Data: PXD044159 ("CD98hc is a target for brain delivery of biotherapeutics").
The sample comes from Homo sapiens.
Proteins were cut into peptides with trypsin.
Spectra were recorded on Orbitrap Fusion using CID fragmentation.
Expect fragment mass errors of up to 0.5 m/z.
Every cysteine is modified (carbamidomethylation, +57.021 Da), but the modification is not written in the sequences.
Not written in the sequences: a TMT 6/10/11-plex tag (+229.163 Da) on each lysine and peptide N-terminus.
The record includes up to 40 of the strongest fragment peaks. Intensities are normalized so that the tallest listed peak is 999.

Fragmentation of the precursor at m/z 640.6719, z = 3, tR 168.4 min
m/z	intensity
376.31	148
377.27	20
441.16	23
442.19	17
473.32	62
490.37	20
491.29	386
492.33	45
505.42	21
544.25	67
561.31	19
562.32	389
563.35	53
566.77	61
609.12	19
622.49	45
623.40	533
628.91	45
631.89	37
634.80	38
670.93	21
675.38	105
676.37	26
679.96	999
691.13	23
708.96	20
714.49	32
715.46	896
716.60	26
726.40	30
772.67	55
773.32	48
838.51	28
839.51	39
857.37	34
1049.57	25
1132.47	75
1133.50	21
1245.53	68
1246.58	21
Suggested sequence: YLGYMCDLLADK [firm]
Mods: only the fixed ones | Elemental formula: C81[13C]8H140N16[15N]2O24S2 | Monoisotopic mass: 1918.9938 Da | Error: +0.0 ppm | Matched intensity: 88% | Bonds covered: 8 of 11 | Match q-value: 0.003 | Species: Homo sapiens | Precursor neutral mass: 1918.994 Da | Residues the ladder does not order: Y1-G3, C6-D7
Peaks accounted for:
| m/z | ion |
|---|---|
| 376.31 | y1+ |
| 491.29 | y2+ |
| 562.32 | y3+ |
| 675.38 | y4+ |
| 563.35 | b3+ |
| 726.40 | b4+ |
| 857.37 | b5+ |
| 1132.47 | b7+ |
| 566.77 | b7++ |
| 1245.53 | b8+ |
| 623.40 | b8++ |
| 679.96 | b9++ |
| 715.46 | b10++ |
| 473.32 | y2-H2O+ |
| 544.25 | y3-H2O+ |
| 839.51 | b5-H2O+ |
| 377.27 | y1+ isotope |
| 492.33 | y2+ isotope |
| 676.37 | y4+ isotope |
| 1133.50 | b7+ isotope |
| 1246.58 | b8+ isotope |